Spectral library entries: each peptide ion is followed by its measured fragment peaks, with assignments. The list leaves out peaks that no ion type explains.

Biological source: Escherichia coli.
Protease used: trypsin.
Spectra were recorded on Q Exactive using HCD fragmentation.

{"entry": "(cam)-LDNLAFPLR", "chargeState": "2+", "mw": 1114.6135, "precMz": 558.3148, "data": [[86.097, 24, "immonium L/I"], [87.055, 4, "immonium N"], [112.087, 1, "immonium R-NH3"], [120.081, 10, "immonium F"], [143.118, 100, "a1"], [158.092, 2, "y1-NH3"], [175.119, 13, "y1"], [183.149, 3, "internal PL-CO"], [185.128, 1, "internal LA"], [200.140, 2, "internal NL-CO"], [211.144, 3, "internal PL"], [228.134, 2, "internal NL"], [230.077, 2, "internal DN"], [258.145, 5, "a2"], [271.177, 2, "y2-NH3"], [286.139, 11, "b2"], [299.170, 2, "internal NLA"], [343.159, 2, "internal DNL"], [368.229, 12, "y3-NH3"], [372.187, 1, "a3"], [385.255, 12, "y3"], [400.182, 9, "b3"], [414.199, 2, "internal DNLA"], [513.266, 3, "b4"], [515.298, 2, "y4-NH3"], [532.323, 12, "y4"], [603.360, 19, "y5"], [716.445, 7, "y6"], [813.458, 2, "y7-NH3"], [830.487, 15, "y7"], [928.485, 3, "y8-NH3"], [945.514, 10, "y8"]]}
Probability correct: 0.90